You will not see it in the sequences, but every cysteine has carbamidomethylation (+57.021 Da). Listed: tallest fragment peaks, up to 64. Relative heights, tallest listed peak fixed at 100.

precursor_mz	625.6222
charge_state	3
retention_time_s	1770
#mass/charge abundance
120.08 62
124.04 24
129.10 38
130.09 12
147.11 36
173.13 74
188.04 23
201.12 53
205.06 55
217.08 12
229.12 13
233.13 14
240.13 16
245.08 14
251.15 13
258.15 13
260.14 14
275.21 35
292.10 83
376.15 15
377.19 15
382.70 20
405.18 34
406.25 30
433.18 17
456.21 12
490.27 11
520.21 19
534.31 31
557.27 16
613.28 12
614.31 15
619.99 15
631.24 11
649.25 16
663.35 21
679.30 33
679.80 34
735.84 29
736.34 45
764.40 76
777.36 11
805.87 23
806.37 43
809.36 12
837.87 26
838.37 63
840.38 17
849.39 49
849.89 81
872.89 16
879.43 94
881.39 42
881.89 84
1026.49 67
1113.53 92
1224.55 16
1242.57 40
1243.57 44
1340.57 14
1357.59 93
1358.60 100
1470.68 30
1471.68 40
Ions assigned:
120.08,F immonium
129.10,y1-H2O
130.09,y1-NH3
147.11,y1
173.13,a2
201.12,b2
205.06,internal GM(+15.99)
217.08,internal ES
229.12,internal ID
240.13,b3-H2O
245.08,internal DE
258.15,b3
260.14,internal MK
275.21,y2
292.10,internal SGM(+15.99)
376.15,internal M(+15.99)ID
377.19,a4
382.70,y6^2
405.18,b4
406.25,y3
433.18,internal GM(+15.99)ID
534.31,y4
557.27,y9^2
663.35,y5
679.30,y11^2
679.80,y11^2 isotope
735.84,y12^2
736.34,y12^2 isotope
764.40,y6
777.36,y13-CH4SO^2
805.87,y14-CH4SO^2
806.37,y14-CH4SO^2 isotope
809.36,y13^2
837.87,y14^2
849.39,y15-CH4SO^2
849.89,y15-CH4SO^2 isotope
879.43,y7
881.39,y15^2
881.89,y15^2 isotope
1026.49,y8
1113.53,y9
1224.55,y10-H2O
1242.57,y10
1243.57,y10 isotope
1340.57,y11-NH3
1357.59,y11
1358.60,y11 isotope
1470.68,y12
1471.68,y12 isotope
Assignment: ISGM(+15.99)IDESFDTEQMKK - high
PTMs: oxidation on M4
Formula: C78H127N19O30S2
Calculated monoisotopic mass: 1873.8438 Da
Error: +0.5 ppm
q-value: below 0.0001

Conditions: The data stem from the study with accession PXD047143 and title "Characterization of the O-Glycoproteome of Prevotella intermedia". Sample species: Prevotella intermedia ATCC 25611 = DSM 20706. Sample conditions: strain: ATCC 25611. enzyme=trypsin. The mass spectrometer was Orbitrap Fusion Lumos.